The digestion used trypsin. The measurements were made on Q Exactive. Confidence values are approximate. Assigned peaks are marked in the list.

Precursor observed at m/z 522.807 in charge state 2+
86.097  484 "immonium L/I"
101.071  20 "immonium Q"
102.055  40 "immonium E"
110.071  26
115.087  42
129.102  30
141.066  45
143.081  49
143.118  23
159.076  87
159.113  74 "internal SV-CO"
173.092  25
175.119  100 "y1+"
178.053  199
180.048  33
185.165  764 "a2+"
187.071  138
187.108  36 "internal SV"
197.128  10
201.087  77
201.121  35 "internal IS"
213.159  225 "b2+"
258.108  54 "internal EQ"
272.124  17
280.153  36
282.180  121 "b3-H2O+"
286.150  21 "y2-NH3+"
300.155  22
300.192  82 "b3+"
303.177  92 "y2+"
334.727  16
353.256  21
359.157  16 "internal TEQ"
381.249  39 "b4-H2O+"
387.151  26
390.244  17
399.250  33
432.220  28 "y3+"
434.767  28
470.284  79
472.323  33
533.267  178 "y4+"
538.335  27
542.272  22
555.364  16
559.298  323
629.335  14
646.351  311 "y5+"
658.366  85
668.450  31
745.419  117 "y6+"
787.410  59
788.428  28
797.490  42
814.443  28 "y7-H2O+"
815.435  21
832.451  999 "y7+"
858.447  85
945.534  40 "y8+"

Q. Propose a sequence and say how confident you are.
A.
1) VISVLTEQR | 99%

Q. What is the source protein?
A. Indole-3-glycerol phosphate synthase (trpC, A0A9R0NUH2), residues 85 to 93.

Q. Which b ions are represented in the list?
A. b2 and b3.

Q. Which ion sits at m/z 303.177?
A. m/z 303.177 = y2+; the last 2 residues (QR), charge 1+.

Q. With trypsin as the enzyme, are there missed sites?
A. Count: 0.